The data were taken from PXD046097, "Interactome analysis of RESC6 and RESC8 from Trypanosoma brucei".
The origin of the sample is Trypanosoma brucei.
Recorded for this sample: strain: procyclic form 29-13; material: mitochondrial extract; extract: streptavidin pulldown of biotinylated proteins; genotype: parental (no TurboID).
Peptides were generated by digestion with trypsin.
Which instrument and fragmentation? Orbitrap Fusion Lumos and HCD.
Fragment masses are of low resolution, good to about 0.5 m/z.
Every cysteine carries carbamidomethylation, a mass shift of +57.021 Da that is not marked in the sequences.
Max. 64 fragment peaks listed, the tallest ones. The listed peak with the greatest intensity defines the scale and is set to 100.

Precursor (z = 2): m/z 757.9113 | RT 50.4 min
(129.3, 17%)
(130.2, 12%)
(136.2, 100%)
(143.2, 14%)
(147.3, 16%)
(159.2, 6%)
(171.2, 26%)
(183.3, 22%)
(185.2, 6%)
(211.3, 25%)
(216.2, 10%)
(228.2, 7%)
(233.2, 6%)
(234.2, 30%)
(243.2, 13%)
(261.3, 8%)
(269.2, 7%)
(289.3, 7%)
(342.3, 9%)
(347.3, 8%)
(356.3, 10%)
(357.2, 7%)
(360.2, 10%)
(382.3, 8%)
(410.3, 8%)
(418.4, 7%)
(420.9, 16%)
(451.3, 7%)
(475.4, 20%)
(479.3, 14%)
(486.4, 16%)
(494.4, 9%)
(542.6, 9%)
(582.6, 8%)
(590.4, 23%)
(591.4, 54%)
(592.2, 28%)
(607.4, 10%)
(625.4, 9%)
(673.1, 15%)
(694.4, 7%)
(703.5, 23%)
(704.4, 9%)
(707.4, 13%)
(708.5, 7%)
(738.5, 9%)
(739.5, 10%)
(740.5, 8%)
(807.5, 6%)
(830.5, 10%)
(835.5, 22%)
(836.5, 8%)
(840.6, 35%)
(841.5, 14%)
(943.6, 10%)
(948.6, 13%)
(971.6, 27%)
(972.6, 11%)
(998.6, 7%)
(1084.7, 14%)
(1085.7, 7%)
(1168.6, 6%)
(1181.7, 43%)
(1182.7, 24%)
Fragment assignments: 147.3 y1 +K | 234.2 y2 +S | 347.3 y3 +L | 418.4 y4 +A | 475.4 y5 +G | 590.4 y6 +D | 703.5 y7 +I | 840.6 y8 +H | 420.9 y8(2+) | 971.6 y9 +M | 486.4 y9(2+) | 1084.7 y10 +L | 1181.7 y11 +P | 591.4 y11(2+) | 673.1 y12(2+) +Y | 171.2 b2 +VA | 1168.6 b11 | 129.3 y1-H2O | 216.2 y2-H2O | 582.6 y11-H2O(2+) | 143.2 a2 | 136.2 Y immonium | 704.4 y7 13C | 841.5 y8 13C | 972.6 y9 13C | 1085.7 y10 13C | 1182.7 y11 13C
Call: VAYPLMHIDGALSK
How sure: 99%
Modified residues: none | Calculated monoisotopic mass: 1513.7963 Da | Explained intensity: 60% | Backbone bonds with an ion: 12 of 13 | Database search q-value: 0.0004 | Neutral mass: 1513.808 Da | Order not fixed by the main ion series: V1-A2